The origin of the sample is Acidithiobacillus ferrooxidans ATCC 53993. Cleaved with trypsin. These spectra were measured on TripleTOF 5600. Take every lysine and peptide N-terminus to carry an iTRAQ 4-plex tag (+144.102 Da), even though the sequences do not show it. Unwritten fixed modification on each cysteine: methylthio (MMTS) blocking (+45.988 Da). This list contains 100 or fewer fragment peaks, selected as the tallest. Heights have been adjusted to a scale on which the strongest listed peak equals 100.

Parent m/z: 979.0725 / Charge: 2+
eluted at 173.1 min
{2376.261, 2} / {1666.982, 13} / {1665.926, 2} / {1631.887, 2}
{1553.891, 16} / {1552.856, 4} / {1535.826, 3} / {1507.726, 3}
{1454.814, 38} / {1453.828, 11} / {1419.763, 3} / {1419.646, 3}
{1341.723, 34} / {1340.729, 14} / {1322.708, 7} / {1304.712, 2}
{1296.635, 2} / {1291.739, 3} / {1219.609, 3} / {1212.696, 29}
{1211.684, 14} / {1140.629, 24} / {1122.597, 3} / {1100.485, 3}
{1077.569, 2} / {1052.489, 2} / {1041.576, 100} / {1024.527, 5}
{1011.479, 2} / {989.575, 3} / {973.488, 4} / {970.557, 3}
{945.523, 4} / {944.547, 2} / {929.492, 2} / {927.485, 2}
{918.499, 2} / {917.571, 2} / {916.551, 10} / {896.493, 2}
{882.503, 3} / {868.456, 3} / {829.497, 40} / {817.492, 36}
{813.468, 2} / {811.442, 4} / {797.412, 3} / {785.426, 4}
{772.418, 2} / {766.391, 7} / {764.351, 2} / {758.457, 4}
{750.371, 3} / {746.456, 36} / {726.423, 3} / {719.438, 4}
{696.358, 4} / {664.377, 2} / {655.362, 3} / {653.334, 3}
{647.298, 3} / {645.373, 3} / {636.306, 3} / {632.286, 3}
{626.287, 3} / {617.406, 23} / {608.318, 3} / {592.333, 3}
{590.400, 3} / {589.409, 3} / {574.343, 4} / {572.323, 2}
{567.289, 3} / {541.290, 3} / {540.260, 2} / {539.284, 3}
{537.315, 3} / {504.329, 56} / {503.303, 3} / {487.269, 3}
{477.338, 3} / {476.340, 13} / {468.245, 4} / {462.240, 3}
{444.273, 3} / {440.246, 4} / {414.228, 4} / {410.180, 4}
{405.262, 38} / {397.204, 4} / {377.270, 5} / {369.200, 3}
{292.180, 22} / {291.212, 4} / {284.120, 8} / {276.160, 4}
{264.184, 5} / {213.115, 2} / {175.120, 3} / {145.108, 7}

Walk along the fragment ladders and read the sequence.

Neutral precursor mass: 1956.130 Da, from m/z 979.0725 at charge 2+.

y ladder as read from the C-terminus, with water plus a proton (19.018) as the base:
y1 175.120: +156.102 = R
y? 503.303: +328.183 = unidentified residues
y? 645.373: +142.070 = tentatively A + A
y? 758.457: +113.084 = L/I
y? 829.497: +71.040 = A
y? 1041.576: +212.079 = maybe D + P; order not shown
y? 1140.629: +99.053 = V
y? 1211.684: +71.055 = A
y? 1340.729: +129.045 = E
y? 1453.828: +113.099 = L/I
From the last y ion up to MH+: 503.31 = unidentified residues

Here is the b series, read from the N-terminus and starting from a proton (1.007):
b1 292.180: +291.173 = F with the terminal +144.10
b2 405.262: +113.082 = L/I
b3 504.329: +99.067 = V
b4 617.406: +113.077 = L/I
b5 746.456: +129.050 = E
b6 817.492: +71.036 = A
b7 916.551: +99.059 = V
b? 1454.814: +538.263 = unidentified residues

These steps get as far as FLVLEAV[gap 212.079]AL[gap 142.070][gap 328.183]R, leaving the gaps open. L = Leu or Ile.

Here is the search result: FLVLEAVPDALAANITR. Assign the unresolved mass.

212.079 Da is PD, whose residues add up to 212.080.
142.070 Da is AA, whose residues add up to 142.074.
328.183 Da is NIT, whose residues add up to 328.175.
Total: 1956.117 Da calculated, 1956.130 Da from the precursor.

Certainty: high
What each peak is: y1 at 175.120; y4 at 503.303; y6 at 645.373; y7 at 758.457; y8 at 829.497; y10 at 1041.576; y11 at 1140.629; y12 at 1211.684; y13 at 1340.729; y14 at 1453.828; y15 at 1552.856; y16 at 1665.926; b1 at 292.180; b2 at 405.262; b3 at 504.329; b4 at 617.406; b5 at 746.456; b6 at 817.492; b7 at 916.551; b13 at 1454.814; y9-NH3 at 927.485; y10-NH3 at 1024.527; y13-H2O at 1322.708; y15-NH3 at 1535.826; a1 at 264.184; a2 at 377.270; a3 at 476.340; parent-NH3^2 at 970.557; internal PDALA at 468.245; internal PDALAA at 539.284; intact tag at 145.108